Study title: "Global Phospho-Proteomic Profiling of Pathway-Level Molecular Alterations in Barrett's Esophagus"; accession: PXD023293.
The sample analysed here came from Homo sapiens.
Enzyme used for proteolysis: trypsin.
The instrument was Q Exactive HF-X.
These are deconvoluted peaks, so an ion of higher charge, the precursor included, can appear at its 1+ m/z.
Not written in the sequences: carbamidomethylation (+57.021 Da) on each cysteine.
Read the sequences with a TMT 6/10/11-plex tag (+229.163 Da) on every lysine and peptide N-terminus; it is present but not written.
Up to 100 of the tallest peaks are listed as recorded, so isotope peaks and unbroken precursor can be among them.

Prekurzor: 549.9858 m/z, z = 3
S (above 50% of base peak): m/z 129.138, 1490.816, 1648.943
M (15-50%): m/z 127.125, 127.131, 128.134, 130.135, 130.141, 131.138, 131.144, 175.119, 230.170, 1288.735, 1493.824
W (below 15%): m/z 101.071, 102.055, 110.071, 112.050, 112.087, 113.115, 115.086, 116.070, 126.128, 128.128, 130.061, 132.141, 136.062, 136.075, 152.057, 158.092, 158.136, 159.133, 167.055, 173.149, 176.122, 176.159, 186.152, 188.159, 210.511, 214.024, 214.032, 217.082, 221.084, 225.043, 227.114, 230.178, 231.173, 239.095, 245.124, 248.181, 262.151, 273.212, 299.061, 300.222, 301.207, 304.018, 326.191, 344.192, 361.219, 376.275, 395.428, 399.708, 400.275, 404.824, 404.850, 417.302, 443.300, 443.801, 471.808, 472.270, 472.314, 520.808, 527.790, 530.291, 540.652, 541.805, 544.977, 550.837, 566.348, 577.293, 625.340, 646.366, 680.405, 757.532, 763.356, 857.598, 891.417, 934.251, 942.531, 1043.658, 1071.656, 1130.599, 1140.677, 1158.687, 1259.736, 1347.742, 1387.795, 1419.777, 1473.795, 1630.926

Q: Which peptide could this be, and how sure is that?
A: AVKQGESEVSR
Conf.: 99%
Not ruled out: none

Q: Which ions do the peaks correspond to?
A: 175.119 [y(1)+] | 262.151 [y(2)+] | 361.219 [y(3)+] | 577.293 [y(5)+] | 763.356 [y(7)+] | 891.417 [y(8)+] | 1347.742 [y(10)+] | 301.207 [b(1)+] | 400.275 [b(2)+] | 757.532 [b(3)+] | 443.300 [b(4)++] | 471.808 [b(5)++] | 1071.656 [b(6)+] | 1158.687 [b(7)+] | 158.092 [y(1)-NH3+] | 245.124 [y(2)-NH3+] | 344.192 [y(3)-NH3+] | 1140.677 [b(7)-H2O+] | 273.212 [a(1)+] | 1043.658 [a(6)+] | 101.071 [Imm-Q] | 102.055 [Imm-E] | 112.087 [Imm-R-NH3] | 230.170 [cleaved tag] | 126.128 [reporter] | 127.125 [reporter] | 127.131 [reporter] | 128.128 [reporter] | 128.134 [reporter] | 129.138 [reporter] | 130.135 [reporter] | 130.141 [reporter] | 131.138 [reporter] | 131.144 [reporter] | 132.141 [reporter iso1] | 176.122 [y(1)+ iso1] | 231.173 [cleaved tag iso1]